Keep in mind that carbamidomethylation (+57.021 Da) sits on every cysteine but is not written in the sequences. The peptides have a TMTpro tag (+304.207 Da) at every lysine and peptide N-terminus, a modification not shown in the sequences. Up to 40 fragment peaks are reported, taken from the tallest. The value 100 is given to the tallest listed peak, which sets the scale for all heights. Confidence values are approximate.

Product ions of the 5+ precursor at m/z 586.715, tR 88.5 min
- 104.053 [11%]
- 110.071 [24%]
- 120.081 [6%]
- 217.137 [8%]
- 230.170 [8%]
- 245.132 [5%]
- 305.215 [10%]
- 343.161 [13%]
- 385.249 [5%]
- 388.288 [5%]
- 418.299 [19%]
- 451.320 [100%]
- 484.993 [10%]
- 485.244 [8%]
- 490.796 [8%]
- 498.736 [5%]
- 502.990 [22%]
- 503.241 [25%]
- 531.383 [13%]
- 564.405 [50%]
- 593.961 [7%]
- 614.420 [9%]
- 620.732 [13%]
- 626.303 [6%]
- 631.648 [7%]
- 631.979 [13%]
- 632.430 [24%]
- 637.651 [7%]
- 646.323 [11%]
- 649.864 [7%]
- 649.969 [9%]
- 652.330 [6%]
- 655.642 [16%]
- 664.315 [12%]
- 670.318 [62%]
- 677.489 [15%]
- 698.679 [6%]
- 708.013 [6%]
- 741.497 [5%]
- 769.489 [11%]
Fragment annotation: y1 (451.320), y2 (564.405), y3 (677.489), y8++ (652.330), b1 (418.299), b2 (531.383), b3 (632.430), b4 (769.489), b4++ (385.249), b6++ (490.796), b9++ (649.864), b3-H2O (614.420), a4 (741.497), internal IM-CO (217.137), internal IM (245.132), internal NDI (343.161), immonium M (104.053), immonium H (110.071), immonium F (120.081), tag ion (305.215)
Suggested sequence: IITHPNFNGNTLDNDIMLIK + a calcium ion in place of two protons (+37.947 Da) (site open)
Certainty: fairly confident, 90%
Organism: Sus scrofa; Precursor neutral mass: 2928.539 Da

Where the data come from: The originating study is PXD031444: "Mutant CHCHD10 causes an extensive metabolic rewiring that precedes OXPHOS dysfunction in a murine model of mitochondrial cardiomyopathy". The sample analysed here came from Mus musculus. Sample conditions: material: heart. Protein digestion was performed with trypsin. These are HCD spectra acquired on Orbitrap Fusion Lumos.